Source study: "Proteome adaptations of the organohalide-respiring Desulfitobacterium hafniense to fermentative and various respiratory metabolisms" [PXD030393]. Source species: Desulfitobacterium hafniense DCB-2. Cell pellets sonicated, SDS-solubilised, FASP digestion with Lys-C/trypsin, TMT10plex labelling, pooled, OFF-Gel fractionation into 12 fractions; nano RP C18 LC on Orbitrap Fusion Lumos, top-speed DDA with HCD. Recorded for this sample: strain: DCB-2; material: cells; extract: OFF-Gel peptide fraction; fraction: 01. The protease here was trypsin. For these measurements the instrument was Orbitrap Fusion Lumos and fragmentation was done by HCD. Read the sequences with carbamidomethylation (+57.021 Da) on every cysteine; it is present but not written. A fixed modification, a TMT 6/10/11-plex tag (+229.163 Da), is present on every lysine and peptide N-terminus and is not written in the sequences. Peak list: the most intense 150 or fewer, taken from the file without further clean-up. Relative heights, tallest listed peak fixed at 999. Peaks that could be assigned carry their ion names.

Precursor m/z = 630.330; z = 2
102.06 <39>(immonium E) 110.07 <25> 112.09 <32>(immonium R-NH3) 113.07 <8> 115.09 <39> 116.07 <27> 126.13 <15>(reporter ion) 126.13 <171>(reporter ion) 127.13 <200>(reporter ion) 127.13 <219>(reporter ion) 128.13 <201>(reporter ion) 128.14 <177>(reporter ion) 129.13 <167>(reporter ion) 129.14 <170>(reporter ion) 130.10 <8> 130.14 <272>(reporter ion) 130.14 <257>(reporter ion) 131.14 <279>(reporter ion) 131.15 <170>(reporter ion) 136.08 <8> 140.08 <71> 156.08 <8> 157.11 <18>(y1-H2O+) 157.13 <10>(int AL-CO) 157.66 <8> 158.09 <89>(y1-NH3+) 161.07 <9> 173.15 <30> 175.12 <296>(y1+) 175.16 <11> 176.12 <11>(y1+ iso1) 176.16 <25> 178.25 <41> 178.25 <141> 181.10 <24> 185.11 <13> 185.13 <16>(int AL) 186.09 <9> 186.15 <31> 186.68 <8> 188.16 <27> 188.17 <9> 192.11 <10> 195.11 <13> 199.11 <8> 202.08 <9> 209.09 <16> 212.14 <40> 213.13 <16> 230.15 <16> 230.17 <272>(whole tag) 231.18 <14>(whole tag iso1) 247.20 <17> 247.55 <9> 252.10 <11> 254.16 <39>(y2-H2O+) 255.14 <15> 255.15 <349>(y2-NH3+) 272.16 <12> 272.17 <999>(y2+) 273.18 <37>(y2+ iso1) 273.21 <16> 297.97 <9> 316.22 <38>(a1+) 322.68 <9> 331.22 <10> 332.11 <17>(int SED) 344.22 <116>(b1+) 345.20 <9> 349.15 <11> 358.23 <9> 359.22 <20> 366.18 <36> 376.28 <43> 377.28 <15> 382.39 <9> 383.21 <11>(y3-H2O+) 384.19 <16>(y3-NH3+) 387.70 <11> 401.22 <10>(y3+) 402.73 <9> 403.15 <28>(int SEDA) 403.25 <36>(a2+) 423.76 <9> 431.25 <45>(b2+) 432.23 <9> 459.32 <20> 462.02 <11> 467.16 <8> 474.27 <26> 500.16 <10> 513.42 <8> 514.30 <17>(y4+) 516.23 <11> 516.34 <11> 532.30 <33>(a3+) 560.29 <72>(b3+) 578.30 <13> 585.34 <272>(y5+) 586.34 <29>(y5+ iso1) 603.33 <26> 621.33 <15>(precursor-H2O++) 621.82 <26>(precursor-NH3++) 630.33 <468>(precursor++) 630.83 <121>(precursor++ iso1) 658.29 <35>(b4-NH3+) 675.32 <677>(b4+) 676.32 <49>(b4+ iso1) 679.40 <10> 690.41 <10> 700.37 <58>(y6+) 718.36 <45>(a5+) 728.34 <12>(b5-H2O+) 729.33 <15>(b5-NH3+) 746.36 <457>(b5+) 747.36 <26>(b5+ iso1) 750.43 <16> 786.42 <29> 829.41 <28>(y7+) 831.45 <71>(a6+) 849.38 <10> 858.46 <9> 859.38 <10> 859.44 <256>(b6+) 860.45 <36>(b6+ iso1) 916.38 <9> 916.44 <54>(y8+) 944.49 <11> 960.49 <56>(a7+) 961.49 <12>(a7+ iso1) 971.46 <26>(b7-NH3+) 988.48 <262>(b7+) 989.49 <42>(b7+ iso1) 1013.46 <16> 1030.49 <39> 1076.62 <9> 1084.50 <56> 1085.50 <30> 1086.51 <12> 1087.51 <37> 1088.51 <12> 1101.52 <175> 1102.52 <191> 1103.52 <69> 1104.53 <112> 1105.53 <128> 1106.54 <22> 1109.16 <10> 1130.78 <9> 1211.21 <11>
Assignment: NSEDALEPR, 99%
Chemical formula: C49[13C]4H87N14[15N]O20 | Calculated monoisotopic mass: 1258.6356 Da | Share of listed intensity explained: 79% | Source protein: Carbamoyltransferase (Dhaf_3636, B8FQW6) | Location: 635-643 | Precursor neutral mass: 1258.645 Da